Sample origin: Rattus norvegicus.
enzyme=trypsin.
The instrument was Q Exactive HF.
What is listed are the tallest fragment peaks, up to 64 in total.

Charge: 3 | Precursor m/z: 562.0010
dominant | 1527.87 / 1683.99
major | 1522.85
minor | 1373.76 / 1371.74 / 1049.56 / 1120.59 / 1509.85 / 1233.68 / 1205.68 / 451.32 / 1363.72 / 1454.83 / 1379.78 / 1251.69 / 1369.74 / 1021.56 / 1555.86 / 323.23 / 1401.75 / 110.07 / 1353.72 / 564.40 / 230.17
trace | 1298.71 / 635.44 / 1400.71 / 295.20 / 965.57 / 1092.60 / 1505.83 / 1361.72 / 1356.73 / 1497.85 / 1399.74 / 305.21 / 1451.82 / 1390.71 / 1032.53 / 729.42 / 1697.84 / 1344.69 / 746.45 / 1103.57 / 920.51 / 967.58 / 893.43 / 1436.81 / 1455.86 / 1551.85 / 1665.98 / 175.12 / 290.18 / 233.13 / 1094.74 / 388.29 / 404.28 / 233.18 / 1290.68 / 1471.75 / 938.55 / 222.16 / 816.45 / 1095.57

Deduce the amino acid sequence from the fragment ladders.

The neutral mass of the precursor (m/z 562.0010, 3+) is 1682.981 Da.

Stepping through the y ions from the C-terminus, beginning from water plus a proton (19.018):
y1 451.32: +432.30 = K(+304.21)
y2 564.40: +113.08 = L/I
y3 635.44: +71.04 = A
y? 938.55: +303.11 = a stretch of undetermined residues
From the final y ion to the full peptide (MH+): 745.44 = a stretch of undetermined residues

b ladder, starting at 1.007 for a proton, read from the N-terminus:
b1 404.28: +403.27 = V with the terminal +304.21
b? 746.45: +342.17 = possibly R + W (order not shown)
b? 920.51: +174.06 = possibly S + S
b? 1049.56: +129.05 = E
b? 1120.59: +71.03 = A
b? 1233.68: +113.09 = L/I
From: last b ion; to: whole peptide (MH+ - H2O); difference: 432.30 = K(+304.21)

Partial sequence: [TMTpro]-V[342.17][174.06]EALK[TMTpro]. Mass does not tell L from I, so L stands for either.

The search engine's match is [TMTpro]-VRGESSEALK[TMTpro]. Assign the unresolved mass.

342.17: RGE, 342.165 by calculation
174.06: SS, 174.064 by calculation
Total: 1682.981 Da calculated, 1682.981 Da from the precursor.

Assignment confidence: 0.99
Annotation: whole tag (305.21); b1 (404.28); y1 (451.32); y2 (564.40); y3 (635.44); b4-NH3 (729.42); b4 (746.45); b5-NH3 (816.45); b6 (920.51); y6 (938.55); a7 (1021.56); b7-NH3 (1032.53); b7 (1049.56); a8 (1092.60); b8-NH3 (1103.57); b8 (1120.59); a9 (1205.68); b9 (1233.68); precursor (1683.99)